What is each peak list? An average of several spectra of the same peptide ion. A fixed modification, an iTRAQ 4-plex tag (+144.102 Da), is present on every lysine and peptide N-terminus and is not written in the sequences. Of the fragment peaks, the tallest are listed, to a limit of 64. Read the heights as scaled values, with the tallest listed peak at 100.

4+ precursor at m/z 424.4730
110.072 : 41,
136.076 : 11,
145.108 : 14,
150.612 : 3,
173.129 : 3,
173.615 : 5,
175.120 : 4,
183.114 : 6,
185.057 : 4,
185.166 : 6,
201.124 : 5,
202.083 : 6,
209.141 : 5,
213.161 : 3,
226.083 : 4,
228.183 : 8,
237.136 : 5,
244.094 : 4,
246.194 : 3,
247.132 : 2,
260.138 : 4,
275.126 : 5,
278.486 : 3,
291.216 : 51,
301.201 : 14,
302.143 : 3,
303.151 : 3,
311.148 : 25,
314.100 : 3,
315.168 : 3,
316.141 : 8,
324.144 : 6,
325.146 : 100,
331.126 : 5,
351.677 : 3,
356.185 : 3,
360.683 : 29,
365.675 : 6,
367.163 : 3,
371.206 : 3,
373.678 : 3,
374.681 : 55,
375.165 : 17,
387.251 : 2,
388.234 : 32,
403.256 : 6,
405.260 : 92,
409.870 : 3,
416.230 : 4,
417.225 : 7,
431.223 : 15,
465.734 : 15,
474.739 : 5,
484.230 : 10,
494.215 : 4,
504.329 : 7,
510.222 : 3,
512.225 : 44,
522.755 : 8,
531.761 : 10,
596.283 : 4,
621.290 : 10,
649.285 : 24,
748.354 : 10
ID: DDHHVISNEVNK - 0.99
Modifications: only the fixed ones
Molecular formula: C66[13C]6H115N21[15N]2O24
Calculated mass: 1693.8627 Da
Order not shown by the fragments: none
Ion assignments:
110.072 : 41 "immonium H",
136.076 : 11 "none",
145.108 : 14 "tag ion",
150.612 : 3 "none",
173.129 : 3 "int(IS-CO)",
173.615 : 5 "none",
175.120 : 4 "none",
183.114 : 6 "int(IS-H2O)",
185.057 : 4 "none",
185.166 : 6 "int(VI-CO)",
201.124 : 5 "int(IS)",
202.083 : 6 "int(SN)",
209.141 : 5 "int(HV-CO)",
213.161 : 3 "int(VI)",
226.083 : 4 "int(NE-H2O)",
228.183 : 8 "none",
237.136 : 5 "int(HV)",
244.094 : 4 "int(NE)",
246.194 : 3 "none",
247.132 : 2 "int(HH-CO)",
260.138 : 4 "b1",
275.126 : 5 "int(HH)",
278.486 : 3 "none",
291.216 : 51 "y1",
301.201 : 14 "none",
302.143 : 3 "none",
303.151 : 3 "none",
311.148 : 25 "none",
314.100 : 3 "none",
315.168 : 3 "int(ISN)",
316.141 : 8 "b4-H2O 2+",
324.144 : 6 "none",
325.146 : 100 "b4 2+",
331.126 : 5 "int(SNE)",
351.677 : 3 "none",
356.185 : 3 "none",
360.683 : 29 "none",
365.675 : 6 "b5-H2O 2+",
367.163 : 3 "none",
371.206 : 3 "none",
373.678 : 3 "none",
374.681 : 55 "b5 2+",
375.165 : 17 "b2",
387.251 : 2 "y2-H2O",
388.234 : 32 "y2-NH3",
403.256 : 6 "none",
405.260 : 92 "y2",
409.870 : 3 "none",
416.230 : 4 "none",
417.225 : 7 "none",
431.223 : 15 "b6 2+",
465.734 : 15 "b7-H2O 2+",
474.739 : 5 "b7 2+",
484.230 : 10 "a3",
494.215 : 4 "b3-H2O",
504.329 : 7 "y3",
510.222 : 3 "none",
512.225 : 44 "b3",
522.755 : 8 "b8-H2O 2+",
531.761 : 10 "b8 2+",
596.283 : 4 "b9 2+",
621.290 : 10 "a4",
649.285 : 24 "b4",
748.354 : 10 "b5"

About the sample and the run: Species: Plasmodium falciparum. Fragment ions were generated by HCD.